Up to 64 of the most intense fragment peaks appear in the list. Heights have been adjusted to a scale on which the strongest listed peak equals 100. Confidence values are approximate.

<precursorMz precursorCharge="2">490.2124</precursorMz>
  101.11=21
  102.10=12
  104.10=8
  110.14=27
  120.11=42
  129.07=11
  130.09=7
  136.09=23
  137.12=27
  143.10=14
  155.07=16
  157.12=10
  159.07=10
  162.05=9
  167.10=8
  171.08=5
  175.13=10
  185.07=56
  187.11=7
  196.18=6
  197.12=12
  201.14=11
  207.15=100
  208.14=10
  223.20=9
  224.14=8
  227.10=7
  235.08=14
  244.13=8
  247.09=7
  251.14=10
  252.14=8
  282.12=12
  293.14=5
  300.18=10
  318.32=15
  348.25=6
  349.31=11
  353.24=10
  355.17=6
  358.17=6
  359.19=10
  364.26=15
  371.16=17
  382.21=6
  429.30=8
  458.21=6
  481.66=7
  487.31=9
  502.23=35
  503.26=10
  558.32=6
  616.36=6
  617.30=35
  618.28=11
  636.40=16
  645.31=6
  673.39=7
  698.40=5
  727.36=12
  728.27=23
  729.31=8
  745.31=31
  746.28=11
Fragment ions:
185.07 y1
300.18 y2
371.16 y3
502.23 y4
617.30 y5
745.31 y6
235.08 b2
167.10 y1-H2O
282.12 y2-H2O
728.27 y6-NH3
207.15 a2
104.10 Imm-M
120.11 Imm-F
503.26 y4 isotope
618.28 y5 isotope
729.31 y6-NH3 isotope
746.28 y6 isotope
Shortlist:
- SFQDMADR[+10.0083] (0.99)
Mods: a heavy SILAC label on R8
Molecular formula: C33[13C]6H60N8[15N]4O15S
Calculated mass: 978.4104 Da
Precursor error: -0.2 ppm
Explained intensity: 47%
Cleavages seen: 6 of 7
Residues the ladder does not order: S1-F2

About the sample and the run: Source organism: Homo sapiens. Recorded on Orbitrap Fusion. Fragment tolerance: 0.5 m/z.